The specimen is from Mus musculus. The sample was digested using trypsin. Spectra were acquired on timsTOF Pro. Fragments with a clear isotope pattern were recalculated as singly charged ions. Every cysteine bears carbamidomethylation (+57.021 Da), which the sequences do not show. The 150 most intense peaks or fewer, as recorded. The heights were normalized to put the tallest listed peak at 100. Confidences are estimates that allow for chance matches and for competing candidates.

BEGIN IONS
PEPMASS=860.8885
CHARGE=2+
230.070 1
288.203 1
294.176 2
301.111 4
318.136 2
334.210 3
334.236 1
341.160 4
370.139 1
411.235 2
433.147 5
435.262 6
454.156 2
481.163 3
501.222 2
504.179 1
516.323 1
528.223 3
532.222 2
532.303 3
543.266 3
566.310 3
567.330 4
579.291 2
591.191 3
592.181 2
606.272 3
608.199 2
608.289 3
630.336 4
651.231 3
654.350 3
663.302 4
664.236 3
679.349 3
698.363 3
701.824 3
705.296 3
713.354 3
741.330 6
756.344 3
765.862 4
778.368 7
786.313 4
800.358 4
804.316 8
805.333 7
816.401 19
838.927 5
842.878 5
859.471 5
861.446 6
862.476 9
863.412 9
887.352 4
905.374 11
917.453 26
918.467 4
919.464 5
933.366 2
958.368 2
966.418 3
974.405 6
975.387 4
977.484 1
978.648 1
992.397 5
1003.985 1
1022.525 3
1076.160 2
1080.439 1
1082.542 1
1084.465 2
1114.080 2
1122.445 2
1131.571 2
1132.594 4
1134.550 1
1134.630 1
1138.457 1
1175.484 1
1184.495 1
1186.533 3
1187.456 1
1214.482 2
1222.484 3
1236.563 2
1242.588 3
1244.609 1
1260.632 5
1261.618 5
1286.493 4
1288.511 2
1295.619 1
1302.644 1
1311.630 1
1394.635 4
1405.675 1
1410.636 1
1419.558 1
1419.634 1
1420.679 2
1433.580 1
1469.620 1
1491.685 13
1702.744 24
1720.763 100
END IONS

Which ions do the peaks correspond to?
- y2, 288.203
- y3, 435.262
- y4, 566.310
- y6, 816.401
- y7, 917.453
- y8, 1131.571
- y9, 1260.632
- y10, 1420.679
- y11, 1491.685
- b3, 301.111
- b6, 804.316
- b7, 905.374
- b8, 992.397
- b10, 1286.493
- b11, 1433.580
- y10-H2O^2, 701.824
- b6-H2O, 786.313
- b7-H2O, 887.352
- b8-H2O, 974.405
- b8-NH3, 975.387
- b9-NH3, 1138.457
- p, 1720.763

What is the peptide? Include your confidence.
DNACEK[hydroxyisobutyryl]TSYMFLR
Reliability: 0.90

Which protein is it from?
[Pyruvate dehydrogenase (acetyl-transferring)] kinase isozyme 3, mitochondrial (Pdk3, Q922H2), residues 38 to 50.